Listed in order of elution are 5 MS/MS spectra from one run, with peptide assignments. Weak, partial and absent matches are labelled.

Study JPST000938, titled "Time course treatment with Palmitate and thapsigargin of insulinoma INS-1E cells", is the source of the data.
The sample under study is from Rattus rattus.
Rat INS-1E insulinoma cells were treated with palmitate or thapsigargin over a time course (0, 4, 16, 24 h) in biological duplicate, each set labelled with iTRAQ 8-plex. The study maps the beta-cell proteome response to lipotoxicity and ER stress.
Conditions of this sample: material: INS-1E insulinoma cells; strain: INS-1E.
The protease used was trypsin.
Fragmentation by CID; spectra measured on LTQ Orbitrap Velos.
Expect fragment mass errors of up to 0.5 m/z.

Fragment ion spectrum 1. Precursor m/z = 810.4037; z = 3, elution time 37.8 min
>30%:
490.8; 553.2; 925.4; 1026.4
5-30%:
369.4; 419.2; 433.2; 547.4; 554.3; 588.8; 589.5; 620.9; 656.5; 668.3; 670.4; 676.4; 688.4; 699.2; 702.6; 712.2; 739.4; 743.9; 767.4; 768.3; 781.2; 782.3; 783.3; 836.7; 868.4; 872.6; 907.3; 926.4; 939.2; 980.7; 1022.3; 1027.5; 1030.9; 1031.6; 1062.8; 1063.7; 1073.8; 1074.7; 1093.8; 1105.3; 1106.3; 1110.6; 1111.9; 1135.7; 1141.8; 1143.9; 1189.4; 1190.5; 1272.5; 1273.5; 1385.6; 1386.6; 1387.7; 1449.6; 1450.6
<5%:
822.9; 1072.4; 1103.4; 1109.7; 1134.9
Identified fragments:
553.2,y3 +C[Carbamidomethyl]W[Dioxidation]R
668.3,y4 +D
767.4,y5 +V
868.4,y6 +T
925.4,y7 +G
1026.4,y8 +T
1189.4,y9 +Y
1449.6,y11 +IM[Oxidation]
783.3,y12(2+) +D
369.4,b1(2+) +[iTRAQ8plex]-K[iTRAQ8plex]
433.2,b3(2+) +GA
980.7,b4 +D
490.8,b4(2+)
1093.8,b5 +I
547.4,b5(2+)
620.9,b6(2+) +M[Oxidation]
702.6,b7(2+) +Y
939.2,b12(2+)
872.6,b11-18(2+)
554.3,y3 iso1
768.3,y5 iso1
926.4,y7 iso1
1027.5,y8 iso1
1190.5,y9 iso1
1450.6,y11 iso1
Matches:
* [iTRAQ8plex]-K[iTRAQ8plex]GADIM[Oxidation]YTGTVDC[Carbamidomethyl]W[Dioxidation]R [85%]

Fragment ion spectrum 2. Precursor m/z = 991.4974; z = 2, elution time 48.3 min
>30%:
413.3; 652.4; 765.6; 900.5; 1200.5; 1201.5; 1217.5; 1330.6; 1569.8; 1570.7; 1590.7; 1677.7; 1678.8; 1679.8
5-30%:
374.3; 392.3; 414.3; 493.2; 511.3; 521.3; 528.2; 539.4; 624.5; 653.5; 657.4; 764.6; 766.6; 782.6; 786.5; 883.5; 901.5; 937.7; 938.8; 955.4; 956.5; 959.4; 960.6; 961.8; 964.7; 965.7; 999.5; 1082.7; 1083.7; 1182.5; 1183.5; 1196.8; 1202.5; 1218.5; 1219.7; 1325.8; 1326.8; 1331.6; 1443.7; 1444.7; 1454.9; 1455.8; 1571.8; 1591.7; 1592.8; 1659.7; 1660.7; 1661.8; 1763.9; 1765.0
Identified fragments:
413.3,y3 +HTR
528.2,y4 +D
657.4,y5 +E
786.5,y6 +E
900.5,y7 +N
999.5,y8 +V
1217.5,y9 +W[Dioxidation]
1330.6,y10 +I
1443.7,y11 +L
1590.7,y12 +F
392.3,b1 +[iTRAQ8plex]-S
539.4,b2 +F
652.4,b3 +L
765.6,b4 +I
1082.7,b6 +W[Dioxidation]V
1196.8,b7 +N
1325.8,b8 +E
1454.9,b9 +E
1569.8,b10 +D
1200.5,y9-17
521.3,b2-18
965.7,b5-18
511.3,a2
624.5,a3
414.3,y3 iso1
653.5,b3 iso1
766.6,b4 iso1
901.5,y7 iso1
1083.7,b6 iso1
1201.5,y9-17 iso1
1218.5,y9 iso1
1326.8,b8 iso1
1331.6,y10 iso1
1444.7,y11 iso1
1455.8,b9 iso1
1570.7,b10 iso1
1591.7,y12 iso1
Matches:
* [iTRAQ8plex]-SFLIW[Dioxidation]VNEEDHTR [90%]

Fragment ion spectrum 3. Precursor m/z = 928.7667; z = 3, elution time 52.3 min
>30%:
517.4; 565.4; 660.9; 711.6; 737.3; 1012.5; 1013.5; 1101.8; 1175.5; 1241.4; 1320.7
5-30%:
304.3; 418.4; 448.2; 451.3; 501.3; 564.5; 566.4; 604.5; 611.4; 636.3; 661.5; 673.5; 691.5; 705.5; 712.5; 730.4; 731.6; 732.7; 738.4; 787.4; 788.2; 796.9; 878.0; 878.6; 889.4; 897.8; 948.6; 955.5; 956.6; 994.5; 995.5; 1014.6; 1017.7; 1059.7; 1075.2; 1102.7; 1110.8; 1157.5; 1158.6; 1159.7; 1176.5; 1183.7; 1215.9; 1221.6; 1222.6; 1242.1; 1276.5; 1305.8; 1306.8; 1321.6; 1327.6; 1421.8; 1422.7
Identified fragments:
304.3,y2 +ER
451.3,y3 +M[Oxidation]
565.4,y4 +N
636.3,y5 +A
737.3,y6 +T
955.5,y7 +W[Dioxidation]
1012.5,y8 +G
1175.5,y9 +Y
1276.5,y10 +T
418.4,b1 +[iTRAQ8plex]-L
517.4,b2 +V
604.5,b3 +S
691.5,b4 +S
948.6,b6 +PC[Carbamidomethyl]
1221.6,b8 +C[Carbamidomethyl]I
1320.7,b9 +V
660.9,b9(2+)
1421.8,b10 +T
711.6,b10(2+)
1075.2,b16(2+)
1110.8,b17(2+) +A
1241.4,b19(2+) +NM[Oxidation]
1305.8,b20(2+) +E
994.5,y8-18
1157.5,y9-18
878.0,b13-18(2+)
1101.8,b17-18(2+)
673.5,b4-18 or y11-18(2+)
566.4,y4 iso1
738.4,y6 iso1
956.6,y7 iso1
1013.5,y8 iso1
1176.5,y9 iso1
1222.6,b8 iso1
1321.6,b9 iso1
1422.7,b10 iso1
Matches:
* [iTRAQ8plex]-LVSSPC[Carbamidomethyl]C[Carbamidomethyl]IVTSTYGW[Dioxidation]TANM[Oxidation]ER [90%]

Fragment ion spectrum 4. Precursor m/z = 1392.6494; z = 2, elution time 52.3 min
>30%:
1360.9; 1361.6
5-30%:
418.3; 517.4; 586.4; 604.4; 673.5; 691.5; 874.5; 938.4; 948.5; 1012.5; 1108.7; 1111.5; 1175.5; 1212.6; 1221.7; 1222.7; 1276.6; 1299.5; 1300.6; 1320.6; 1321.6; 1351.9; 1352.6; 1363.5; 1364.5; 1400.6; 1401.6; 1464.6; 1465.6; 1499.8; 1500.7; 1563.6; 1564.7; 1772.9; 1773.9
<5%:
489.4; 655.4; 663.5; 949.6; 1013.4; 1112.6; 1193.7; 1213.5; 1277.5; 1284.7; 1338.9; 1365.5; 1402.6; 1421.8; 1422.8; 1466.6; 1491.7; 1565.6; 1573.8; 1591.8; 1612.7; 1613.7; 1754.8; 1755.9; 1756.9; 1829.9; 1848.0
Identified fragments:
1012.5,y8
1175.5,y9 +Y
1276.6,y10 +T
1363.5,y11 +S
1464.6,y12 +T
1563.6,y13 +V
418.3,b1 +[iTRAQ8plex]-L
517.4,b2 +V
604.4,b3 +S
691.5,b4 +S
948.5,b6 +PC[Carbamidomethyl]
1108.7,b7 +C[Carbamidomethyl]
1221.7,b8 +I
1320.6,b9 +V
1421.8,b10 +T
1772.9,b13 +STY
1829.9,b14 +G
938.4,y7-17
586.4,b3-18
673.5,b4-18
1491.7,b11-17
1591.8,b12-18
1754.8,b13-18
489.4,a2
663.5,a4
1193.7,a8
949.6,b6 iso1
1013.4,y8 iso1
1222.7,b8 iso1
1277.5,y10 iso1
1321.6,b9 iso1
1364.5,y11 iso1
1422.8,b10 iso1
1465.6,y12 iso1
1564.7,y13 iso1
1755.9,b13-18 iso1
1773.9,b13 iso1
Matches:
* [iTRAQ8plex]-LVSSPC[Carbamidomethyl]C[Carbamidomethyl]IVTSTYGW[Dioxidation]TANM[Oxidation]ER [80%]

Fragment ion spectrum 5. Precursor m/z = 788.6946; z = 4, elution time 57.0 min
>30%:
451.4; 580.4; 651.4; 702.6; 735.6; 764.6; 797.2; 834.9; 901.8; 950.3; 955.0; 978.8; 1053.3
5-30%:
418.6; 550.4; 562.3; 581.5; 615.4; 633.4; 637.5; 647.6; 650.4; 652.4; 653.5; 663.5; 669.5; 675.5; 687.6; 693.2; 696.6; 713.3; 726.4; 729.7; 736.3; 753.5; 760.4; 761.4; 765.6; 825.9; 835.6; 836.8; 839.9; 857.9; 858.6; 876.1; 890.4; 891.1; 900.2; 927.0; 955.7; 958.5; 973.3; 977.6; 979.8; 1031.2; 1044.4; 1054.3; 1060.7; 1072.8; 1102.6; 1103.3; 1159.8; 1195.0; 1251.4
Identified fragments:
451.4,y1 +K[iTRAQ8plex]
580.4,y2 +E
651.4,y3 +A
764.6,y4 +L
550.4,b6(2+)
663.5,b8(2+) +EP
825.9,b11(2+) +VLL
890.4,b12(2+) +E
955.0,b13(2+) +E
1053.3,b15(2+) +PV
702.6,b15(3+)
1102.6,b16(2+) +V
735.6,b16(3+)
1195.0,b18(2+) +LA
797.2,b18(3+)
1251.4,b19(2+) +L
834.9,b19(3+)
633.4,y3-18
581.5,y2 iso1
652.4,y3 iso1
765.6,y4 iso1
Matches:
* [iTRAQ8plex]-AW[Dioxidation]RHPDEPVLLEEPVVLALAEK[iTRAQ8plex] [75%]